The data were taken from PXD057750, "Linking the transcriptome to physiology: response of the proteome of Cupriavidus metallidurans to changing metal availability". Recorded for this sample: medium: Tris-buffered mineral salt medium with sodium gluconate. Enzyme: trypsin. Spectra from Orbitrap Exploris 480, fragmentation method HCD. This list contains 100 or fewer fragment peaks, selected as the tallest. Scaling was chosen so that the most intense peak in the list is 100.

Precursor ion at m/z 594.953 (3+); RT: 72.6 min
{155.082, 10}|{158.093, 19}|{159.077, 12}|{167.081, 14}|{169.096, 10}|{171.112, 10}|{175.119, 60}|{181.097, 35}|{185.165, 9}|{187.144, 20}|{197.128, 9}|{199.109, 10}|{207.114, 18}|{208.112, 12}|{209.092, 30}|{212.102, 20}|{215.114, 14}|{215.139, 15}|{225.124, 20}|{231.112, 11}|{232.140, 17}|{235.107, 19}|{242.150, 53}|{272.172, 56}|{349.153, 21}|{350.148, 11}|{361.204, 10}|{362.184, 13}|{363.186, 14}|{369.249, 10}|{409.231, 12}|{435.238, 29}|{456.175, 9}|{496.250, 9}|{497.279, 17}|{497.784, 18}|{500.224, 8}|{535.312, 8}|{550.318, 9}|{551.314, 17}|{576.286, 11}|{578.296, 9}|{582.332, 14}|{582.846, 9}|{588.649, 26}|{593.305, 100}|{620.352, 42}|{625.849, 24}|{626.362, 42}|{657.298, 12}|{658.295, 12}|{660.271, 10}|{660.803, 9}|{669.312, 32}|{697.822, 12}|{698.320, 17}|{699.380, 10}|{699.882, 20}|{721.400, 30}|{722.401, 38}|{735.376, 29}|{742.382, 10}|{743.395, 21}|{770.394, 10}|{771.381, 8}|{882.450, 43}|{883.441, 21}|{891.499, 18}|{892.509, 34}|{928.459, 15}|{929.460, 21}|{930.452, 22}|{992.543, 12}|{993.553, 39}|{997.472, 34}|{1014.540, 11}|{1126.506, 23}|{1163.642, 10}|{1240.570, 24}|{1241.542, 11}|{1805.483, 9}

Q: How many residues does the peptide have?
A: Its length is 14 residues.

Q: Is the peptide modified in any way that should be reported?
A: Yes, record carbamidomethylation on K11.

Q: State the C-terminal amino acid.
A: Arginine, R.

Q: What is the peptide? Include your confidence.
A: LQFGPNEDFDK(cam)YPR - fairly confident, 90%

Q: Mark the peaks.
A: 175.119 [y1 +R]; 272.172 [y2 +P]; 435.238 [y3 +Y]; 620.352 [y4 +K(cam)]; 735.376 [y5 +D]; 882.450 [y6 +F]; 997.472 [y7 +D]; 1126.506 [y8 +E]; 1240.570 [y9 +N]; 669.312 [y10^2 +P]; 697.822 [y11^2 +G]; 242.150 [b2 +LQ]; 158.093 [y1-NH3]; 660.803 [y10-NH3^2]; 225.124 [b2-NH3]; 456.175 [int PNED]; 698.320 [y11^2 iso1]

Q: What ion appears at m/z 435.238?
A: Ion: y3. m/z: 435.238. Corresponds to the last 3 residues (YPR), charge 1+.

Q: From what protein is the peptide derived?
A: Pantothenate synthetase (panC, Q1LJM9), residues 56 to 69.

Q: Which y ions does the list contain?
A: y1, y2, y3, y4, y5, y6, y7, y8, y9, y10 and y11.